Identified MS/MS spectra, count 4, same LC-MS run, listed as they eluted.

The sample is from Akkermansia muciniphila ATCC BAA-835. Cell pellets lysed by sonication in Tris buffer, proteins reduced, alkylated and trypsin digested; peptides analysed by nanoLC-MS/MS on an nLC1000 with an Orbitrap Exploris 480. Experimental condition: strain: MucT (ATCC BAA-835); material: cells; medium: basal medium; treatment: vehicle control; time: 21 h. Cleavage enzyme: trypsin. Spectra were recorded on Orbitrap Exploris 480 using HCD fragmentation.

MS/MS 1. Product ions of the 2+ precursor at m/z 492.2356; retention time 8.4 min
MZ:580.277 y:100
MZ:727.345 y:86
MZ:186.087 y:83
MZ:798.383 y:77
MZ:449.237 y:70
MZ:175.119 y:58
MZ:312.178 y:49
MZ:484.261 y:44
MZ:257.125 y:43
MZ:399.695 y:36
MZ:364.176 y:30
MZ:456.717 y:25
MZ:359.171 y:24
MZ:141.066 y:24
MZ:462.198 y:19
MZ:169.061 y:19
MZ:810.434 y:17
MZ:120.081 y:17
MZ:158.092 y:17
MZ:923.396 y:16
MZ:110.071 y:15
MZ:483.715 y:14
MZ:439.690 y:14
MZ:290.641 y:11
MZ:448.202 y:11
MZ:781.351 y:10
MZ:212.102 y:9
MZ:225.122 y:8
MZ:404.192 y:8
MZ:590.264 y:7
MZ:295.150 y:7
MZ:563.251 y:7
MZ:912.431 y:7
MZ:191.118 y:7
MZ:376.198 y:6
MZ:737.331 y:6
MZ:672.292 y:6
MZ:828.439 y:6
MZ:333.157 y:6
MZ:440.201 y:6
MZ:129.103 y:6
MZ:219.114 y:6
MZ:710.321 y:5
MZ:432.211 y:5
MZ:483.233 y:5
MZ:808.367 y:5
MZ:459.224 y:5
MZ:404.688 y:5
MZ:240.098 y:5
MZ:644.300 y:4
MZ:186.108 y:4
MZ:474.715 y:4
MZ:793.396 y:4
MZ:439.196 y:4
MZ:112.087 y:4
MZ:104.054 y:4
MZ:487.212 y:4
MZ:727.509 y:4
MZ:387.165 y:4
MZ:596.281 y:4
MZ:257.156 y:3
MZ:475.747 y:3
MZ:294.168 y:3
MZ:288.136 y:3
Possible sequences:
  ANAFMHHR (99%)
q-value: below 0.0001
Protein match: ATPase associated with various cellular activities AAA_3 (Amuc_1781, B2UMP3)
Organism: Akkermansia muciniphila
Order not fixed by the main ion series: none
Fragment matches:
MZ:580.277 y:100 ion:y(4)
MZ:727.345 y:86 ion:y(5)
MZ:186.087 y:83 ion:b(2)
MZ:798.383 y:77 ion:y(6)
MZ:449.237 y:70 ion:y(3)
MZ:175.119 y:58 ion:y(1)
MZ:312.178 y:49 ion:y(2)
MZ:484.261 y:44 ion:?
MZ:257.125 y:43 ion:b(3)
MZ:399.695 y:36 ion:y(6)++
MZ:364.176 y:30 ion:y(5)++
MZ:456.717 y:25 ion:y(7)++
MZ:359.171 y:24 ion:?
MZ:141.066 y:24 ion:?
MZ:462.198 y:19 ion:?
MZ:169.061 y:19 ion:b(2)-NH3
MZ:810.434 y:17 ion:?
MZ:120.081 y:17 ion:imm F
MZ:158.092 y:17 ion:a(2)
MZ:923.396 y:16 ion:?
MZ:110.071 y:15 ion:imm H
MZ:483.715 y:14 ion:?
MZ:439.690 y:14 ion:?
MZ:290.641 y:11 ion:y(4)++
MZ:448.202 y:11 ion:y(7)-NH3++
MZ:781.351 y:10 ion:y(6)-NH3
MZ:212.102 y:9 ion:?
MZ:225.122 y:8 ion:?
MZ:404.192 y:8 ion:b(4)
MZ:590.264 y:7 ion:?
MZ:295.150 y:7 ion:y(2)-NH3
MZ:563.251 y:7 ion:y(4)-NH3
MZ:912.431 y:7 ion:y(7)
MZ:191.118 y:7 ion:internal AF-CO
MZ:376.198 y:6 ion:a(4)
MZ:737.331 y:6 ion:?
MZ:672.292 y:6 ion:b(6)
MZ:828.439 y:6 ion:?
MZ:333.157 y:6 ion:internal NAF
MZ:440.201 y:6 ion:?
MZ:129.103 y:6 ion:?
MZ:219.114 y:6 ion:internal AF
MZ:710.321 y:5 ion:y(5)-NH3
MZ:432.211 y:5 ion:y(3)-NH3
MZ:483.233 y:5 ion:p-H2O++
MZ:808.367 y:5 ion:?
MZ:459.224 y:5 ion:?
MZ:404.688 y:5 ion:?
MZ:240.098 y:5 ion:b(3)-NH3
MZ:644.300 y:4 ion:a(6)
MZ:186.108 y:4 ion:?
MZ:474.715 y:4 ion:?
MZ:793.396 y:4 ion:?
MZ:439.196 y:4 ion:?
MZ:112.087 y:4 ion:imm R-NH3
MZ:104.054 y:4 ion:imm M
MZ:487.212 y:4 ion:internal AFMH
MZ:727.509 y:4 ion:?
MZ:387.165 y:4 ion:b(4)-NH3
MZ:596.281 y:4 ion:?
MZ:257.156 y:3 ion:?
MZ:475.747 y:3 ion:?
MZ:294.168 y:3 ion:y(2)-H2O
MZ:288.136 y:3 ion:?

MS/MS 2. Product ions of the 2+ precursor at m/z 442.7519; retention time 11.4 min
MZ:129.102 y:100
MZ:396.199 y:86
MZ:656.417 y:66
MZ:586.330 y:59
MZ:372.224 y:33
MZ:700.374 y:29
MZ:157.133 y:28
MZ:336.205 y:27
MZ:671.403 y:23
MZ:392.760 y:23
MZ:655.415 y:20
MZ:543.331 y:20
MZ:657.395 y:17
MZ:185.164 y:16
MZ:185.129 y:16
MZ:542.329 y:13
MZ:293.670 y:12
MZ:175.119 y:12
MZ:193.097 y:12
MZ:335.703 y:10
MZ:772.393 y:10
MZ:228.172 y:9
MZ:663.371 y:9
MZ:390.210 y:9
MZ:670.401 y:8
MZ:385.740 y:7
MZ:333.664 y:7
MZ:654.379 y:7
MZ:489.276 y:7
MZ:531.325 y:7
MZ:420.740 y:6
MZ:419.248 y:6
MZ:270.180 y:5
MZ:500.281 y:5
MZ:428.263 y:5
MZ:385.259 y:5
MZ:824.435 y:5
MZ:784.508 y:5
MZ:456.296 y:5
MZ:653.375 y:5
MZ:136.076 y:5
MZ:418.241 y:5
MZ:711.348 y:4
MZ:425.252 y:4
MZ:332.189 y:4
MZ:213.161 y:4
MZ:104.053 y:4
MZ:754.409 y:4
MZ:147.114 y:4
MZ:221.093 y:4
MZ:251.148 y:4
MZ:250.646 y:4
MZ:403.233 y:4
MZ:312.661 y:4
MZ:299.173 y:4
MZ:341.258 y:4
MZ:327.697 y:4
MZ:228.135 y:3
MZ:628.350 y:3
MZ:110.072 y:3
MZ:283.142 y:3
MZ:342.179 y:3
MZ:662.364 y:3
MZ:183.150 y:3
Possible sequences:
  ALNPVSQR (95%)
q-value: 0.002
Protein match: Aminopeptidase (Amuc_1280, B2URM0)
Organism: Akkermansia muciniphila
Order not fixed by the main ion series: A1-L2, S6-Q7
Fragment matches:
MZ:129.102 y:100 ion:?
MZ:396.199 y:86 ion:?
MZ:656.417 y:66 ion:?
MZ:586.330 y:59 ion:y(5)
MZ:372.224 y:33 ion:?
MZ:700.374 y:29 ion:y(6)
MZ:157.133 y:28 ion:a(2)
MZ:336.205 y:27 ion:?
MZ:671.403 y:23 ion:?
MZ:392.760 y:23 ion:?
MZ:655.415 y:20 ion:?
MZ:543.331 y:20 ion:?
MZ:657.395 y:17 ion:?
MZ:185.164 y:16 ion:?
MZ:185.129 y:16 ion:b(2)
MZ:542.329 y:13 ion:?
MZ:293.670 y:12 ion:y(5)++
MZ:175.119 y:12 ion:y(1)
MZ:193.097 y:12 ion:?
MZ:335.703 y:10 ion:?
MZ:772.393 y:10 ion:?
MZ:228.172 y:9 ion:?
MZ:663.371 y:9 ion:?
MZ:390.210 y:9 ion:y(3)
MZ:670.401 y:8 ion:?
MZ:385.740 y:7 ion:?
MZ:333.664 y:7 ion:?
MZ:654.379 y:7 ion:?
MZ:489.276 y:7 ion:y(4)
MZ:531.325 y:7 ion:?
MZ:420.740 y:6 ion:?
MZ:419.248 y:6 ion:?
MZ:270.180 y:5 ion:?
MZ:500.281 y:5 ion:?
MZ:428.263 y:5 ion:?
MZ:385.259 y:5 ion:?
MZ:824.435 y:5 ion:?
MZ:784.508 y:5 ion:?
MZ:456.296 y:5 ion:?
MZ:653.375 y:5 ion:?
MZ:136.076 y:5 ion:?
MZ:418.241 y:5 ion:?
MZ:711.348 y:4 ion:?
MZ:425.252 y:4 ion:?
MZ:332.189 y:4 ion:?
MZ:213.161 y:4 ion:?
MZ:104.053 y:4 ion:?
MZ:754.409 y:4 ion:?
MZ:147.114 y:4 ion:?
MZ:221.093 y:4 ion:?
MZ:251.148 y:4 ion:?
MZ:250.646 y:4 ion:?
MZ:403.233 y:4 ion:?
MZ:312.661 y:4 ion:?
MZ:299.173 y:4 ion:b(3)
MZ:341.258 y:4 ion:?
MZ:327.697 y:4 ion:?
MZ:228.135 y:3 ion:?
MZ:628.350 y:3 ion:?
MZ:110.072 y:3 ion:?
MZ:283.142 y:3 ion:?
MZ:342.179 y:3 ion:y(6)-NH3++
MZ:662.364 y:3 ion:?
MZ:183.150 y:3 ion:?
Probable second peptide in the scan: VKLVAPGAK (2+), giving y(1) 147.114, b(2) 228.172, b(3) 341.258, y(4) 372.224, y(6) 542.329, y(7) 655.415

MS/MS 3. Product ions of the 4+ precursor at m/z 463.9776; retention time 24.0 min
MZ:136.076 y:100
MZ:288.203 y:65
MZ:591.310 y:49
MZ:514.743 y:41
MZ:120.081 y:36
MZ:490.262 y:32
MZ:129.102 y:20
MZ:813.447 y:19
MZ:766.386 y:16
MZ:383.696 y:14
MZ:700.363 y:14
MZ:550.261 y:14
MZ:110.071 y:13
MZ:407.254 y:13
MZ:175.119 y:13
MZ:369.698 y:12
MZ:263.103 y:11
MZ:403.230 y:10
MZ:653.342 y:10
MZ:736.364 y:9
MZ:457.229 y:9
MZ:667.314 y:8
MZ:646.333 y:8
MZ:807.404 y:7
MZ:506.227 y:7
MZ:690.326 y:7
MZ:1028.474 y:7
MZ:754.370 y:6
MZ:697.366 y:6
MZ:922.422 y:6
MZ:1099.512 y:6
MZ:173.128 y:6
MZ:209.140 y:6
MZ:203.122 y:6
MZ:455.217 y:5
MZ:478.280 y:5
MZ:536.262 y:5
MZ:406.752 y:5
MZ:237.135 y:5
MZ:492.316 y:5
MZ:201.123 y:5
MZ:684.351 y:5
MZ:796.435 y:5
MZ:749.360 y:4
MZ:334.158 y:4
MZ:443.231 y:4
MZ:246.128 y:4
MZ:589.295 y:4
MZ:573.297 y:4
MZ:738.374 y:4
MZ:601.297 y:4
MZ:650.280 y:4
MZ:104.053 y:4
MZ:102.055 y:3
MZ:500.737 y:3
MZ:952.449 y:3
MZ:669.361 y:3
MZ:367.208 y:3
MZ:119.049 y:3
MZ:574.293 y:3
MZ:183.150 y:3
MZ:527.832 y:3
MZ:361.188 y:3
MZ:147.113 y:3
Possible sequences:
  KTHNEGVFDAYTSDIR (99%)
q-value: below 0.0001
Protein match: Formate acetyltransferase (Amuc_1543, B2ULH7)
Organism: Akkermansia muciniphila
Order not fixed by the main ion series: K1-H3, N4-G6
Fragment matches:
MZ:136.076 y:100 ion:imm Y
MZ:288.203 y:65 ion:y(2)
MZ:591.310 y:49 ion:y(5)
MZ:514.743 y:41 ion:b(9)++
MZ:120.081 y:36 ion:imm F
MZ:490.262 y:32 ion:y(4)
MZ:129.102 y:20 ion:?
MZ:813.447 y:19 ion:?
MZ:766.386 y:16 ion:b(7)
MZ:383.696 y:14 ion:b(7)++
MZ:700.363 y:14 ion:?
MZ:550.261 y:14 ion:b(10)++
MZ:110.071 y:13 ion:imm H
MZ:407.254 y:13 ion:?
MZ:175.119 y:13 ion:y(1)
MZ:369.698 y:12 ion:?
MZ:263.103 y:11 ion:internal FD
MZ:403.230 y:10 ion:y(3)
MZ:653.342 y:10 ion:?
MZ:736.364 y:9 ion:y(6)-H2O
MZ:457.229 y:9 ion:b(8)++
MZ:667.314 y:8 ion:b(6)
MZ:646.333 y:8 ion:?
MZ:807.404 y:7 ion:y(7)-H2O
MZ:506.227 y:7 ion:b(9)-NH3++
MZ:690.326 y:7 ion:?
MZ:1028.474 y:7 ion:b(9)
MZ:754.370 y:6 ion:y(6)
MZ:697.366 y:6 ion:?
MZ:922.422 y:6 ion:y(8)-H2O
MZ:1099.512 y:6 ion:b(10)
MZ:173.128 y:6 ion:?
MZ:209.140 y:6 ion:?
MZ:203.122 y:6 ion:?
MZ:455.217 y:5 ion:b(12)+++
MZ:478.280 y:5 ion:?
MZ:536.262 y:5 ion:?
MZ:406.752 y:5 ion:?
MZ:237.135 y:5 ion:?
MZ:492.316 y:5 ion:?
MZ:201.123 y:5 ion:?
MZ:684.351 y:5 ion:?
MZ:796.435 y:5 ion:?
MZ:749.360 y:4 ion:b(7)-NH3
MZ:334.158 y:4 ion:b(6)++
MZ:443.231 y:4 ion:?
MZ:246.128 y:4 ion:?
MZ:589.295 y:4 ion:?
MZ:573.297 y:4 ion:y(5)-H2O
MZ:738.374 y:4 ion:?
MZ:601.297 y:4 ion:?
MZ:650.280 y:4 ion:?
MZ:104.053 y:4 ion:?
MZ:102.055 y:3 ion:imm E
MZ:500.737 y:3 ion:?
MZ:952.449 y:3 ion:?
MZ:669.361 y:3 ion:?
MZ:367.208 y:3 ion:b(3)
MZ:119.049 y:3 ion:?
MZ:574.293 y:3 ion:?
MZ:183.150 y:3 ion:?
MZ:527.832 y:3 ion:?
MZ:361.188 y:3 ion:?
MZ:147.113 y:3 ion:?

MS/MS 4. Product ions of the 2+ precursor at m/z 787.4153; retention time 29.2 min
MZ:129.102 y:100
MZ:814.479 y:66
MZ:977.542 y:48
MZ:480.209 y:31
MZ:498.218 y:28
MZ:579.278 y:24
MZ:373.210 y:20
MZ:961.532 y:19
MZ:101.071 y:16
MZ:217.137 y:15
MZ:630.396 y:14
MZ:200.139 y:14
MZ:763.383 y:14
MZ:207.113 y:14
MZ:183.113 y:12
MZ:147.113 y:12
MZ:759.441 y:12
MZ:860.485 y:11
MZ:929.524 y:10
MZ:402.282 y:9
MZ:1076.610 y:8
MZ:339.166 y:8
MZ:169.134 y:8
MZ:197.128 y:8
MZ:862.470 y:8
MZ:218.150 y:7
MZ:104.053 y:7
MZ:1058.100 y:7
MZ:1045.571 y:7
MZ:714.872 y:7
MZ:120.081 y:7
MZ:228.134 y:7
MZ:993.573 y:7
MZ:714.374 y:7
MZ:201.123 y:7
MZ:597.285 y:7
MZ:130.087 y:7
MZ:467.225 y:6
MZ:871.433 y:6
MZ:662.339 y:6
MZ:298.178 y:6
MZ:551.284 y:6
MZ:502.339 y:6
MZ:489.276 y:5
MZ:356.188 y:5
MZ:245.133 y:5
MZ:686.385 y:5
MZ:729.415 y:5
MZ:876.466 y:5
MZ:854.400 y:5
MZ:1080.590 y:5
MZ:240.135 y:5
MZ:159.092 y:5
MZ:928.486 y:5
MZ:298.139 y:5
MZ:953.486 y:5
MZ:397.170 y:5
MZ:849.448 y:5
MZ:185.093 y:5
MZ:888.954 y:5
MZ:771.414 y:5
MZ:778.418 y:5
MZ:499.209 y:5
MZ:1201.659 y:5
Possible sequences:
  [-17.0265]-QAVDTVYPLSDVRK (90%)
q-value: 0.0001
Protein match: enoyl-[acyl-carrier-protein] reductase (Amuc_1190, B2URD0)
Organism: Akkermansia muciniphila
Order not fixed by the main ion series: Q1-D4, P8-D11, V12-R13
Fragment matches:
MZ:129.102 y:100 ion:y(1)-H2O
MZ:814.479 y:66 ion:y(7)
MZ:977.542 y:48 ion:y(8)
MZ:480.209 y:31 ion:b(5)-H2O
MZ:498.218 y:28 ion:b(5)
MZ:579.278 y:24 ion:b(6)-H2O
MZ:373.210 y:20 ion:?
MZ:961.532 y:19 ion:?
MZ:101.071 y:16 ion:imm Q
MZ:217.137 y:15 ion:?
MZ:630.396 y:14 ion:?
MZ:200.139 y:14 ion:?
MZ:763.383 y:14 ion:?
MZ:207.113 y:14 ion:?
MZ:183.113 y:12 ion:?
MZ:147.113 y:12 ion:y(1)
MZ:759.441 y:12 ion:?
MZ:860.485 y:11 ion:?
MZ:929.524 y:10 ion:?
MZ:402.282 y:9 ion:y(3)
MZ:1076.610 y:8 ion:y(9)
MZ:339.166 y:8 ion:?
MZ:169.134 y:8 ion:?
MZ:197.128 y:8 ion:?
MZ:862.470 y:8 ion:?
MZ:218.150 y:7 ion:?
MZ:104.053 y:7 ion:?
MZ:1058.100 y:7 ion:?
MZ:1045.571 y:7 ion:?
MZ:714.872 y:7 ion:?
MZ:120.081 y:7 ion:?
MZ:228.134 y:7 ion:?
MZ:993.573 y:7 ion:?
MZ:714.374 y:7 ion:?
MZ:201.123 y:7 ion:?
MZ:597.285 y:7 ion:b(6)
MZ:130.087 y:7 ion:y(1)-NH3
MZ:467.225 y:6 ion:?
MZ:871.433 y:6 ion:?
MZ:662.339 y:6 ion:?
MZ:298.178 y:6 ion:internal PLS
MZ:551.284 y:6 ion:?
MZ:502.339 y:6 ion:?
MZ:489.276 y:5 ion:y(8)++
MZ:356.188 y:5 ion:?
MZ:245.133 y:5 ion:?
MZ:686.385 y:5 ion:?
MZ:729.415 y:5 ion:?
MZ:876.466 y:5 ion:?
MZ:854.400 y:5 ion:?
MZ:1080.590 y:5 ion:?
MZ:240.135 y:5 ion:?
MZ:159.092 y:5 ion:?
MZ:928.486 y:5 ion:?
MZ:298.139 y:5 ion:?
MZ:953.486 y:5 ion:?
MZ:397.170 y:5 ion:b(4)
MZ:849.448 y:5 ion:?
MZ:185.093 y:5 ion:?
MZ:888.954 y:5 ion:?
MZ:771.414 y:5 ion:?
MZ:778.418 y:5 ion:p-H2O++
MZ:499.209 y:5 ion:?
MZ:1201.659 y:5 ion:?
Probable second peptide in the scan: SFKPVTPSNRYKVWPSFDEITTSTPEK (4+), giving y(3) 373.210, y(6) 662.339, y(7) 763.383, y(8) 876.466